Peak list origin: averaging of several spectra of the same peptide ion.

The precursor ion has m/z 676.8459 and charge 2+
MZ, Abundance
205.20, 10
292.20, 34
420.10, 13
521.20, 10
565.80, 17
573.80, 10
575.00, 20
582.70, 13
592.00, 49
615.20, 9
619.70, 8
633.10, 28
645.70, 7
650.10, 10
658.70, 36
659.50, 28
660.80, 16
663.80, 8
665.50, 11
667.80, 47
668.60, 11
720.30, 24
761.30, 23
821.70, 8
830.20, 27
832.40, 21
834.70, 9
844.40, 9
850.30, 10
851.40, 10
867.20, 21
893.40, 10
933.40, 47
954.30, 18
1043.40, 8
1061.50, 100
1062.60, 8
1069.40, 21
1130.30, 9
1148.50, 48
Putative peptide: GILDSFKATQSW
Confidence: confident
Mods: none; Matched intensity: 67%; Backbone bonds with an ion: 9 of 11; Organism: Escherichia coli
Annotation: y_2 292.20; y_3 420.10; y_4 521.20; y_10-18(2+) 582.70; y_10(2+) or y_5 592.00; b_6-18 615.20; b_6 633.10; parent-18(2+) 667.80; y_6 720.30; b_7 761.30; b_8 832.40; y_7-17 850.30; y_7 867.20; b_9 933.40; y_8 954.30; b_10-18 1043.40; b_10 1061.50; b_10 13C 1062.60; y_9 1069.40; b_11 1148.50

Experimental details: Species: Escherichia coli. Ion dissociation was performed by CID. Expect fragment mass errors of up to 0.5 m/z.